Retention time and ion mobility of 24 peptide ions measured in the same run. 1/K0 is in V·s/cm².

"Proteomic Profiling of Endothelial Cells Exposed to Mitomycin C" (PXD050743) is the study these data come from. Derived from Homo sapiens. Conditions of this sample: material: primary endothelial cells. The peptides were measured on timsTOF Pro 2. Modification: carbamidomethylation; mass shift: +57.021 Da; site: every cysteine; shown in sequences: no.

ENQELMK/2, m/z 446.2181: 9.0 min, 1/K0 0.819
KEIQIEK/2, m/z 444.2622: 26.3 min, 1/K0 0.812
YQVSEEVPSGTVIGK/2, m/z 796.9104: 27.6 min, 1/K0 1.034
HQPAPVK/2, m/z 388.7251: 5.7 min, 1/K0 0.796
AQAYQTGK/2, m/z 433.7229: 5.2 min, 1/K0 0.768
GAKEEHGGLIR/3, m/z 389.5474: 7.3 min, 1/K0 0.770
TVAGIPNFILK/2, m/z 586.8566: 51.3 min, 1/K0 0.926
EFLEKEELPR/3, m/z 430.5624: 22.5 min, 1/K0 0.732
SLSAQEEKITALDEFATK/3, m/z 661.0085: 38.1 min, 1/K0 0.951
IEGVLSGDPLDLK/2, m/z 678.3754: 46.4 min, 1/K0 1.027
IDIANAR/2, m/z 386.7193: 12.7 min, 1/K0 0.772
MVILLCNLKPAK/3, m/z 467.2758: 40.4 min, 1/K0 0.797
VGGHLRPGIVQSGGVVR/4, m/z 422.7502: 17.1 min, 1/K0 0.779
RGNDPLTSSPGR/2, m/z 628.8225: 13.0 min, 1/K0 0.946
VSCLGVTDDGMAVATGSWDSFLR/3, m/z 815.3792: 58.6 min, 1/K0 1.053
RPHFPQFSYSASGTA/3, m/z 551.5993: 27.8 min, 1/K0 0.773
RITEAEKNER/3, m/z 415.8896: 5.3 min, 1/K0 0.785
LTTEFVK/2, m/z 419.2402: 19.2 min, 1/K0 0.773
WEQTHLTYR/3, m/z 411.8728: 15.5 min, 1/K0 0.773
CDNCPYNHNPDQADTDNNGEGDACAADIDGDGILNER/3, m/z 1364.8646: 29.7 min, 1/K0 1.139
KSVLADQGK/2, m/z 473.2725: 6.8 min, 1/K0 0.840
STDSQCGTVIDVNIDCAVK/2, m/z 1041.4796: 36.7 min, 1/K0 1.169
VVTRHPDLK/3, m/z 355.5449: 7.2 min, 1/K0 0.719
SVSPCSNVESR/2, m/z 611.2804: 8.9 min, 1/K0 0.929